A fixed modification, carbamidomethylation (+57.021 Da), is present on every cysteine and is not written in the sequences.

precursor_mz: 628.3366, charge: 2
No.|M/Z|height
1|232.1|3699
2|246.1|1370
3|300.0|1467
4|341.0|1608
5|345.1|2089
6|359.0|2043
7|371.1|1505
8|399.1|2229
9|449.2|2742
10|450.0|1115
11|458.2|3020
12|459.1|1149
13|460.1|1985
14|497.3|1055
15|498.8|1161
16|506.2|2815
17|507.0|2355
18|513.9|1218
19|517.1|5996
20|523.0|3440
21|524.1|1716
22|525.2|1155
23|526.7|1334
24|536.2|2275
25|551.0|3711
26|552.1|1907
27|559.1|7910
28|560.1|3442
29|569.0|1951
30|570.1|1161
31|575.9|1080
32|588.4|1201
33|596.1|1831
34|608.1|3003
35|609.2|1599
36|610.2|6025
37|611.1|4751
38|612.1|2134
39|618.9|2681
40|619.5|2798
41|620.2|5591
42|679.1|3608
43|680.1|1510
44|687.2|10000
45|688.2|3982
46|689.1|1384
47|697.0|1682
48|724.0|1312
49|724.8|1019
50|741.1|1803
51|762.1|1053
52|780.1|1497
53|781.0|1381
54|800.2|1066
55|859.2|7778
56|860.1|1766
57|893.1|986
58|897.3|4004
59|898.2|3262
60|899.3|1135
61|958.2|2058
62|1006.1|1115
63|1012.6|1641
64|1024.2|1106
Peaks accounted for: 232.1 -> y2+ +GR | 345.1 -> y3+ +L | 458.2 -> y4+ +L | 559.1 -> y5+ +T | 687.2 -> y7+ +GA | 800.2 -> y8+ +I | 897.3 -> y9+ +P | 449.2 -> y9++ | 506.2 -> y10++ +N | 359.0 -> b3+ +EDN | 569.0 -> b5+ +PI | 697.0 -> b7+ +GA | 1024.2 -> b10+ +TLL | 341.0 -> b3-H2O+ | 551.0 -> b5-H2O+ | 608.1 -> b6-H2O+ | 679.1 -> b7-H2O+ | 780.1 -> b8-H2O+ | 459.1 -> y4+ isotope | 560.1 -> y5+ isotope | 609.2 -> b6-H2O+ isotope | 688.2 -> y7+ isotope
Rank 1: EDNPIGATLLGR - confident
Chemical formula: C53H90N16O19; Calculated monoisotopic mass: 1254.6568 Da; Precursor error: +1.5 ppm; Bond coverage: 8 of 11

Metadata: Proteins were cut into peptides with trypsin. Fragmentation technique: CID. Low-resolution MS/MS; allow 0.5 m/z on fragment masses.